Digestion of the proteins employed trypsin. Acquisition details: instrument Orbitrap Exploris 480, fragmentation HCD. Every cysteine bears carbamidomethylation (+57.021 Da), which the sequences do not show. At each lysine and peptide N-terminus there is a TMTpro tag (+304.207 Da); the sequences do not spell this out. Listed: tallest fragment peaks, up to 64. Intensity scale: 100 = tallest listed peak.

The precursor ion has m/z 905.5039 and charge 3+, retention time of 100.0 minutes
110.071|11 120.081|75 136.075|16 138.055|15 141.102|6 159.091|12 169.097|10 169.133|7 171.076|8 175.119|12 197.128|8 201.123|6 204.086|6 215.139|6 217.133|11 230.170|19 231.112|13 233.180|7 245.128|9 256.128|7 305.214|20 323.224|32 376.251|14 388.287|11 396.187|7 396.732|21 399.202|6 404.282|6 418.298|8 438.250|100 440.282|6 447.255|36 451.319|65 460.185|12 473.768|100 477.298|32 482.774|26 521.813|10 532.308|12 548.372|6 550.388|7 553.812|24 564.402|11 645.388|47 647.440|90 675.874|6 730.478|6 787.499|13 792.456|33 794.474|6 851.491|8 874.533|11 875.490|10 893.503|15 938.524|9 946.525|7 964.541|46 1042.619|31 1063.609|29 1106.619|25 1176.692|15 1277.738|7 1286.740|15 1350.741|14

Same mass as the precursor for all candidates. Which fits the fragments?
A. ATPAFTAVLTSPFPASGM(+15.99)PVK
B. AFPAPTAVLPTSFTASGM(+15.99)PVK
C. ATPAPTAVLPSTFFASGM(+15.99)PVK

Answer A: ATPAFTAVLTSPFPASGM(+15.99)PVK.

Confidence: confident, 99%
Assignments:
immonium F 120.081
internal PA-28 141.102
internal PA 169.097
internal PV-28 169.133
internal PV 197.128
internal LT 215.139
internal PF-28 217.133
internal PF 245.128
internal PAS 256.128
intact tag 305.214
b1 376.251
y1 451.319
internal PASGM(+15.99) 460.185
b2 477.298
y8-64(2+) 521.813
y2 550.388
y8(2+) 553.812
b4 645.388
y3 647.440
y10(2+) 675.874
y4-64 730.478
y5-64 787.499
b5 792.456
y4 794.474
y5 851.491
y6-64 874.533
b6-18 875.490
b6 893.503
y6 938.524
b7-18 946.525
b7 964.541
y8-64 1042.619
b8 1063.609
y8 1106.619
b9 1176.692
b10 1277.738
y10-64 1286.740
y10 1350.741